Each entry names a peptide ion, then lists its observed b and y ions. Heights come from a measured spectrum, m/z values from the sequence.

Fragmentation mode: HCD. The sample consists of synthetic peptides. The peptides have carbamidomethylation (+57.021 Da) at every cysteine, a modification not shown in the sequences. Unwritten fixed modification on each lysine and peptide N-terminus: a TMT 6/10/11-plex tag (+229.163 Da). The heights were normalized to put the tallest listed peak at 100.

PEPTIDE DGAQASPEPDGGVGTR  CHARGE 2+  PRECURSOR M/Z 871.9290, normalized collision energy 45
175.119 22 y1
276.167 3 y2
333.188 4 y3
345.197 25 b1
402.219 19 b2
432.257 2 y4
473.256 30 b3
489.278 4 y5
546.299 100 y6
601.314 38 b4
661.326 11 y7
672.351 19 b5
758.379 13 y8
759.383 15 b6
984.474 3 y10
985.479 4 b8
1142.544 1 y12
1398.661 1 y15

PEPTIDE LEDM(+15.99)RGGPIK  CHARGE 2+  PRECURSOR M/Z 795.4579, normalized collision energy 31
343.254 15 b1
376.276 36 y1
428.782 4 y6++
472.297 15 b2
502.300 100 y7++
559.813 13 y8++
586.413 8 y3
587.324 92 b3
607.824 8 b9++
643.434 10 y4
700.456 25 y5
856.557 5 y6
890.460 6 b5
1003.592 36 y7
1214.640 11 b9
1247.661 8 y9

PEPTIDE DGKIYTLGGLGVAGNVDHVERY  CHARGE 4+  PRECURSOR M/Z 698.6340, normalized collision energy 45
182.081 2 y1
338.182 14 y2
345.197 12 b1
380.242 8 b3++
402.219 2 b2
409.693 2 y6++
436.784 24 b4++
467.225 10 y3
518.316 32 b5++
566.293 16 y4
568.839 54 b6++
580.278 1 y10++
625.381 19 b7++
653.892 39 b8++
682.403 100 b9++
703.352 43 y5
738.945 17 b10++
759.477 4 b3
767.456 40 b11++
816.990 2 b12++
818.379 12 y6
872.561 4 b4
917.448 3 y7
1031.490 2 y8
1035.624 2 b5
1088.512 6 y9
1159.549 6 y10
1315.639 2 y12
1363.799 2 b9

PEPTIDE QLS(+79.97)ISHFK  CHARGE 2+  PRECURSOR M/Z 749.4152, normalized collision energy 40
358.229 100 b1
376.276 71 y1
471.313 28 b2
523.344 68 y2
660.403 31 y3
747.435 37 y4
860.519 11 y5